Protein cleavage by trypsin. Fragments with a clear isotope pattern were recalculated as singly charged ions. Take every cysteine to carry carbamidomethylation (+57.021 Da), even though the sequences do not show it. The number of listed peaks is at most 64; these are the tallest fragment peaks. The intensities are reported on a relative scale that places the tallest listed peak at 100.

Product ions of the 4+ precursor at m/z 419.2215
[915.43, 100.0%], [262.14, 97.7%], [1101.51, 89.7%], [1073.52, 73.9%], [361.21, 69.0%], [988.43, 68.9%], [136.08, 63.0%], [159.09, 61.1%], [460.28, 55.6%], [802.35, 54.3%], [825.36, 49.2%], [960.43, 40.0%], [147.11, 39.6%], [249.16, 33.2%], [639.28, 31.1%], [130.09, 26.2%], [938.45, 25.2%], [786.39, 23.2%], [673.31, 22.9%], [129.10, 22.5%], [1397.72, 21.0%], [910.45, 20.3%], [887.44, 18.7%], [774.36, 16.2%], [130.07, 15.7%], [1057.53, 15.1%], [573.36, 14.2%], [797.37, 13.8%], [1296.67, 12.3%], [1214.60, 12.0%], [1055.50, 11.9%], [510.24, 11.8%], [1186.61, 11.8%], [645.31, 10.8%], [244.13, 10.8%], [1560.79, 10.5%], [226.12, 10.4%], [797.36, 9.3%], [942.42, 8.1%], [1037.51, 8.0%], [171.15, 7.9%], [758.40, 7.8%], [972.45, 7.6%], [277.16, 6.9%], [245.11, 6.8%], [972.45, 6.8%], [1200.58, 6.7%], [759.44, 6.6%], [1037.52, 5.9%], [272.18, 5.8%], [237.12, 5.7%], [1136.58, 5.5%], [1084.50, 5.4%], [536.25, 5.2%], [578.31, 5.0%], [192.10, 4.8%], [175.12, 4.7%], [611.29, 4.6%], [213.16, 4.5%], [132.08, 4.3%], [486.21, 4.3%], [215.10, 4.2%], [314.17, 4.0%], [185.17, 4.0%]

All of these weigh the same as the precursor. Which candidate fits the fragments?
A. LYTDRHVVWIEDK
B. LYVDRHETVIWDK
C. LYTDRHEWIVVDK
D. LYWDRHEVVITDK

Option C: LYTDRHEWIVVDK.

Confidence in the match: firm, 99%
Peak assignments: y1 +K at 147.11, y2 +D at 262.14, y3 +V at 361.21, y4 +V at 460.28, y5 +I at 573.36, y6 +W at 759.44, y10 at 1296.67, y11 +T at 1397.72, y12 +Y at 1560.79, b2 +LY at 277.16, b6 at 786.39, b7 +E at 915.43, b8 +W at 1101.51, b9 +I at 1214.60, y1-H2O at 129.10, y1-NH3 at 130.09, y2-H2O at 244.13, y2-NH3 at 245.11, a2 at 249.16, a6 at 758.40, a7 at 887.44, a8 at 1073.52, a9 at 1186.61, int. IV-CO at 185.17, int. IV at 213.16, int. VD at 215.10, int. VVD at 314.17, int. TDRH at 510.24, int. YTDR at 536.25, immonium Y at 136.08, immonium W at 159.09